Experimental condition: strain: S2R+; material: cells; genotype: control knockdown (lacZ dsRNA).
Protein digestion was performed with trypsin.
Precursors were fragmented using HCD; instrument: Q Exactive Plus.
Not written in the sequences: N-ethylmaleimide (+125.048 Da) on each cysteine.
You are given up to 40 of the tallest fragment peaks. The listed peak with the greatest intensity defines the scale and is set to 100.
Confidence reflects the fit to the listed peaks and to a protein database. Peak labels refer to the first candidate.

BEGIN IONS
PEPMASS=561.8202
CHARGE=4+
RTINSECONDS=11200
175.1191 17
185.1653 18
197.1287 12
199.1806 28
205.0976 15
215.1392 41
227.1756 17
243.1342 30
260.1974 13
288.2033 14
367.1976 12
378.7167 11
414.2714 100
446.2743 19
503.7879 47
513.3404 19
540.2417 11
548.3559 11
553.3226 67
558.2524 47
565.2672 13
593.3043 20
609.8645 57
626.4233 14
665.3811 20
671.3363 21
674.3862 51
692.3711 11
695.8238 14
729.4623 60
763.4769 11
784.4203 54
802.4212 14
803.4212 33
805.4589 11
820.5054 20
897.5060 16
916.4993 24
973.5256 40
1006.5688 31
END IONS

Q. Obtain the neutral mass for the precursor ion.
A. Evaluating 4 × (m/z − 1.00728) gives 2243.252 Da.

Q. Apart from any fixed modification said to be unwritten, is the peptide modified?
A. Negative.

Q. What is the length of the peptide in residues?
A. Peptide length = 22 residues.

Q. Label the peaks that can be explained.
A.
| m/z | ion |
|---|---|
| 260.1974 | y2 |
| 414.2714 | y4 |
| 513.3404 | y5 |
| 626.4233 | y6 |
| 763.4769 | y7 |
| 820.5054 | y8 |
| 446.2743 | y9(2+) |
| 1006.5688 | y10 |
| 503.7879 | y10(2+) |
| 553.3226 | y11(2+) |
| 609.8645 | y12(2+) |
| 674.3862 | y13(2+) |
| 227.1756 | b2 |
| 784.4203 | b8 |
| 897.5060 | b9 |
| 665.3811 | y13-H2O(2+) |
| 199.1806 | a2 |
| 197.1287 | VP internal |
| 215.1392 | LE-CO internal |
| 243.1342 | LE internal |

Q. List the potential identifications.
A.
#1 IIKDADGALELVDAGHLVPGLK (99%)

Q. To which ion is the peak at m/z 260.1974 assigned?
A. Assignment for m/z 260.1974: y2, i.e. the last 2 residues (LK), charge 1+.

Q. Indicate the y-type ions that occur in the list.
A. y2, y4, y5, y6, y7, y8, y9, y10, y11, y12 and y13.

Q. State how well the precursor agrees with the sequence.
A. The m/z should be 561.8204 in theory, so the error is -0.4 ppm.